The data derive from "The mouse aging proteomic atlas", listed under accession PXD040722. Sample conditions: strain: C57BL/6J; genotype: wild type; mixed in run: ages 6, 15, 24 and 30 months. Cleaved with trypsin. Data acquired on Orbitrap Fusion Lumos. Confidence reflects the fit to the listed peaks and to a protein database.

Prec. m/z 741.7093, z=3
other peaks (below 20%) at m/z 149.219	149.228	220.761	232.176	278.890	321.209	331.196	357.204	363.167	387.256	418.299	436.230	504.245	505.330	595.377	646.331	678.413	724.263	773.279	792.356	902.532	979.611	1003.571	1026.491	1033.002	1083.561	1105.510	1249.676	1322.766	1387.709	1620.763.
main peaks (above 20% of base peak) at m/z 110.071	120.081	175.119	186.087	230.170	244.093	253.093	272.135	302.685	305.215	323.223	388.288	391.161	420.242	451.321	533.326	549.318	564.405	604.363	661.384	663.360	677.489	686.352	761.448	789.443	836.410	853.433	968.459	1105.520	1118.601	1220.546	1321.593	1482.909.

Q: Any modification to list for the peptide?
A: Yes, namely a TMTpro tag on the N-terminus and oxidation to kynurenine on W11.

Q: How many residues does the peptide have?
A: Residue count: 16.

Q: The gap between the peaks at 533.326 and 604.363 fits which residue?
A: The interval measures 71.037 and matches alanine (A), residue mass 71.037.

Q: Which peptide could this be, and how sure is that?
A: [TMTpro]-DLAGQLTDHDW[Trp->Kynurenin]NLFNR 90%

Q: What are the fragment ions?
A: 175.12 (y1); 436.23 (y3); 549.32 (y4); 663.36 (y5); 853.43 (y6); 968.46 (y7); 1105.52 (y8); 1220.55 (y9); 1321.59 (y10); 420.24 (b1); 533.33 (b2); 604.36 (b3); 661.38 (b4); 789.44 (b5); 902.53 (b6); 1003.57 (b7); 1118.60 (b8); 272.14 (y2-NH3); 646.33 (y5-NH3); 836.41 (y6-NH3); 505.33 (a2); 761.45 (a5); 186.09 (int. GQ); 253.09 (int. DH); 110.07 (Imm-H); 120.08 (Imm-F); 305.22 (whole tag)

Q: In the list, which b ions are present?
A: b1, b2, b3, b4, b5, b6, b7 and b8.

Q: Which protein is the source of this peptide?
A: Rap guanine nucleotide exchange factor 3 (Rapgef3, Q8VCC8), residues 668 to 683.

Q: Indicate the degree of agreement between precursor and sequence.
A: We calculate m/z 741.7086, so the error is +0.9 ppm.

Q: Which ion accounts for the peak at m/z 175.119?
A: At m/z 175.119: y1, corresponding to the last residue (R), charge 1+.